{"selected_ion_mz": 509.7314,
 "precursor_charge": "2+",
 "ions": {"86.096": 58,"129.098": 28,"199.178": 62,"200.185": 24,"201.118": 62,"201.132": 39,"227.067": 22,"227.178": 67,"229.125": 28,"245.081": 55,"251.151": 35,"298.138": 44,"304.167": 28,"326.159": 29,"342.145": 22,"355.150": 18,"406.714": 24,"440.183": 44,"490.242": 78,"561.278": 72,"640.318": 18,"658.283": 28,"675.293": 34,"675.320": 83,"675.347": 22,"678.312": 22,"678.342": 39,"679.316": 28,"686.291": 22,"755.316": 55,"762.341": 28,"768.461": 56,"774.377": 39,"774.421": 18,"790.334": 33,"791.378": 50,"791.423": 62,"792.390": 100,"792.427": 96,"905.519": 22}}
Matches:
- EDVNAWER | 0.99
Formula: C43H63N13O16; Precursor error: -3.3 ppm; Species: Homo sapiens; Stretches of unproven order: E1-D2, E7-R8
Interpreted peaks: 227.067 (b2-H2O) | 245.081 (b2) | 304.167 (y2) | 440.183 (b4-H2O) | 490.242 (y3) | 561.278 (y4) | 658.283 (y5-NH3) | 675.320 (y5) | 774.377 (y6)

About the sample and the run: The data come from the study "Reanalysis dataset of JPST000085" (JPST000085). Biological source: Homo sapiens. Conditions of this sample: strain: 585A1 induced pluripotent stem cell line; material: cells. Peptides were generated by digestion with trypsin. Acquisition was done on TripleTOF 5600.